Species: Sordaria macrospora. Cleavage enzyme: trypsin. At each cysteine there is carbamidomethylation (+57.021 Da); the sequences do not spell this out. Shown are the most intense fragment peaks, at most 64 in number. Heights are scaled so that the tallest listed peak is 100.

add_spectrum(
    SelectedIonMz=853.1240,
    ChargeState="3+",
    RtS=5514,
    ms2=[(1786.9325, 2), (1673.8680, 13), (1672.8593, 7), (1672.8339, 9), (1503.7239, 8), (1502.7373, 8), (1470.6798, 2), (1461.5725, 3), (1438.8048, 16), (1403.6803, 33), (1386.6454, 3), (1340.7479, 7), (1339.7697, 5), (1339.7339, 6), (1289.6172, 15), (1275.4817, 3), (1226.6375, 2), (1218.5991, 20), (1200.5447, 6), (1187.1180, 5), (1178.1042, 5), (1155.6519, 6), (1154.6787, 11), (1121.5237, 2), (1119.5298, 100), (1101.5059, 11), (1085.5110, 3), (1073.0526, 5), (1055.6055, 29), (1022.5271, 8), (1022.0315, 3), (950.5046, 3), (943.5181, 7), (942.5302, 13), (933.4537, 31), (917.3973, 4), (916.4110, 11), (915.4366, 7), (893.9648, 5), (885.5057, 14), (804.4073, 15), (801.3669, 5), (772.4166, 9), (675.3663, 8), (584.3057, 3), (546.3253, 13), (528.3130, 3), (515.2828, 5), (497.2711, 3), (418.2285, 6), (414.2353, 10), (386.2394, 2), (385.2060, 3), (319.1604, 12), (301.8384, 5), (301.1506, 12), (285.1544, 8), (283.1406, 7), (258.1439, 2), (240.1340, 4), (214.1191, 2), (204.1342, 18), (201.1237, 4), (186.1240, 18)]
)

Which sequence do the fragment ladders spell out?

Precursor m/z 853.1240, charge 3+, neutral mass 2556.350 Da.

Start at 19.018 (water plus a proton) and follow the y series from the C-terminus:
y2 204.1342: +185.1164 = a gap, perhaps G + K
y3 319.1604: +115.0262 = D
y4 418.2285: +99.0681 = V
y5 546.3253: +128.0968 = K
y6 675.3663: +129.0410 = E
y7 804.4073: +129.0410 = E
y8 933.4537: +129.0464 = E
y9 1119.5298: +186.0761 = W
y10 1218.5991: +99.0693 = V
y11 1289.6172: +71.0181 = A
y13 1502.7373: +213.1201 = a gap, perhaps G + R, or N + V
y15 1672.8593: +170.1220 = a gap, perhaps A + V, or G + L/I
Between the last y ion and the whole peptide (MH+): 884.50 = a gap that this step does not resolve

b-ion series, N-terminus onward, starting at 1.007 (a proton):
b2 186.1240: +185.1167 = a gap, perhaps G + K
b3 301.1506: +115.0266 = D
b4 414.2353: +113.0847 = L/I
b5 515.2828: +101.0475 = T
b 772.4166: +257.1338 = a gap, perhaps A + W, or E + K, or R + T
b 885.5057: +113.0891 = L/I
b 942.5302: +57.0245 = G
b 1055.6055: +113.0753 = L/I
b 1154.6787: +99.0732 = V
b 1339.7697: +185.0910 = a gap, perhaps A + N, or G + Q

The complement of y 1289.6172 lies 114.07 from b 1154.6787: N

These singly charged ions give only part of the sequence: [185.1167]DLT[257.1338]LGLVNAVWEEEKVD[185.1164]. Each L may be isoleucine.

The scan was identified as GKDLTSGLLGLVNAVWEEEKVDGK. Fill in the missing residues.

- GK: calculated 185.116, observed 185.1167
- SGL: calculated 257.138, observed 257.1338
- GK: calculated 185.116, observed 185.1164
Total: 2556.344 Da calculated, 2556.350 Da from the precursor.

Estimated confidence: firm, 99%
Labelled peaks:
1119.5298 y9
1403.6803 y12
933.4537 y8
1055.6055 b11
1218.5991 y10
204.1342 y2
186.1240 b2
1438.8048 b15
804.4073 y7
1289.6172 y11
885.5057 b9
942.5302 b10
1673.8680 y15 isotope
546.3253 y5
319.1604 y3
301.1506 b3
916.4110 y8-NH3
1154.6787 b12
1101.5059 y9-H2O
414.2353 b4
772.4166 b8
1502.7373 y13
675.3663 y6
285.1544 internal-VNA
1672.8593 y15
283.1406 b3-H2O
915.4366 y8-H2O
418.2285 y4
515.2828 b5
1178.1042 y22-NH3(2+)
1339.7697 b14
1386.6454 y12-NH3
1022.0315 y19(2+)
497.2711 b5-H2O
584.3057 b6-H2O
528.3130 b11(2+)
214.1191 internal-VN
386.2394 a4
258.1439 b5(2+)